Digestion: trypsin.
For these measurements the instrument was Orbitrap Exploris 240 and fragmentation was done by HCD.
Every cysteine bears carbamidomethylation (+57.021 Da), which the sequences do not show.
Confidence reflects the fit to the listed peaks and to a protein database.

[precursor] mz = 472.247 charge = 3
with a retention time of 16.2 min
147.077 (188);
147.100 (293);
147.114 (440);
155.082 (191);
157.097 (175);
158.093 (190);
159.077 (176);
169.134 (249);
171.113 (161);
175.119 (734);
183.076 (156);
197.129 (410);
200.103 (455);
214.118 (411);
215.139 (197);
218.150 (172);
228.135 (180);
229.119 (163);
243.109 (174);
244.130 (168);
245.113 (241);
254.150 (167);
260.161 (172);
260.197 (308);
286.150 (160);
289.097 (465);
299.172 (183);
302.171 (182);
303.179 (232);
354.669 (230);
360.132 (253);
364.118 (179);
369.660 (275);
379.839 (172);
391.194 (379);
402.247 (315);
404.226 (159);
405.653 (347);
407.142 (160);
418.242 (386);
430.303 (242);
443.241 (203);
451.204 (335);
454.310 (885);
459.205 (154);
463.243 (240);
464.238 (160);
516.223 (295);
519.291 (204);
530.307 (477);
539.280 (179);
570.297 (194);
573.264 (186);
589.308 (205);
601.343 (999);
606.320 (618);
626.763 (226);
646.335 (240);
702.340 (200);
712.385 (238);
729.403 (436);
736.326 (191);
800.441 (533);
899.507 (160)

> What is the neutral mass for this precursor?
M = (m/z − 1.00728) × 3 = 1413.719 Da.

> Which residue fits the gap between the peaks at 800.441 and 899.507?
A difference of 99.066 is observed; it matches valine (V), residue mass 99.068.

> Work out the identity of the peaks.
y1 +R: 175.119
y2 +Q: 303.179
y3 +V: 402.247
y4 +Q: 530.307
y5 +A: 601.343
y6 +Q: 729.403
y7 +A: 800.441
y8 +V: 899.507
b2 +GV: 157.097
b6: 516.223
y1-NH3: 158.093
y2-NH3: 286.150
internal GAA: 200.103
internal CGA: 289.097
internal VAQ: 299.172
internal CGAA: 360.132

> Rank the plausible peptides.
{"GVCGAAVAQAQVQR": "secure"}
Likely co-fragmented peptide: ADSKGNYASTGVSR, charge 3, m/z 471.56; its peaks: y4 418.242, y5 519.291, b6 573.264, y6 606.320, b7 736.326